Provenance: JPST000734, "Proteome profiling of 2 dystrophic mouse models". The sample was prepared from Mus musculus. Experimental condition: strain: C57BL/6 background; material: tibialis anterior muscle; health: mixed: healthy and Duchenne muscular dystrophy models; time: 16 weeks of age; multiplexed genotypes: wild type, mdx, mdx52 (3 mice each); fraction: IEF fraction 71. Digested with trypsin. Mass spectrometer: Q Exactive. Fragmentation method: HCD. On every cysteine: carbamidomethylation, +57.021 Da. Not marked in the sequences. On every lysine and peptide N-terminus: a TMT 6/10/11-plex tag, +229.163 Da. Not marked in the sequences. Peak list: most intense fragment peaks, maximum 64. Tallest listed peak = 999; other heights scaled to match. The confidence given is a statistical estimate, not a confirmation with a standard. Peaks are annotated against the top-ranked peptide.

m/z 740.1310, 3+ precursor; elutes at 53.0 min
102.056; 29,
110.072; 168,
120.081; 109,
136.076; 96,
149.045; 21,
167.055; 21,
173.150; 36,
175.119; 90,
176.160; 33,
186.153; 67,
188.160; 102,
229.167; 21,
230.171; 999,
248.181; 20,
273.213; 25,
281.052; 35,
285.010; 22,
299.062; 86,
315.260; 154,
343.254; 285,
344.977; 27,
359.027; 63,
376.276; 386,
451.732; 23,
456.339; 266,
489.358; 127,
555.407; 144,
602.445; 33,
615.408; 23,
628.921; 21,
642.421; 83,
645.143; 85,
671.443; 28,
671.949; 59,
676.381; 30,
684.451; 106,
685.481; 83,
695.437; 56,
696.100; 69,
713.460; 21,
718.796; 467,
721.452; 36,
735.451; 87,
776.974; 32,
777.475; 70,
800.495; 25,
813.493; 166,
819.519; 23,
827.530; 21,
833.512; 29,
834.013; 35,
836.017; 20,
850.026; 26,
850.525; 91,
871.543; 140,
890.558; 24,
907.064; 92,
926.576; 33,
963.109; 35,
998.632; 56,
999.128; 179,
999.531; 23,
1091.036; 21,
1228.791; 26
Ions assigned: 376.276 = y(1) | 489.358 = y(2) | 602.445 = y(3) | 343.254 = b(1) | 456.339 = b(2) | 555.407 = b(3) | 684.451 = b(4) | 813.493 = b(5) | 926.576 = b(6) | 642.421 = b(7)(2+) | 735.451 = b(9)(2+) | 685.481 = y(4)-CH4SO | 871.543 = y(6)-CH4SO | 315.260 = a(1) | 718.796 = parent-CH4SO(3+) | 102.056 = immonium E | 230.171 = intact tag
Proposed peptide: LLVEEIKGEM(+15.99)LLK
How sure: 0.99
Mods: oxidation on M10 | Elemental formula: C93[13C]12H183N18[15N]3O27S | Mass error: +3.8 ppm | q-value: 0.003 | Protein's organism: Mus musculus | Observed mass: 2217.371 Da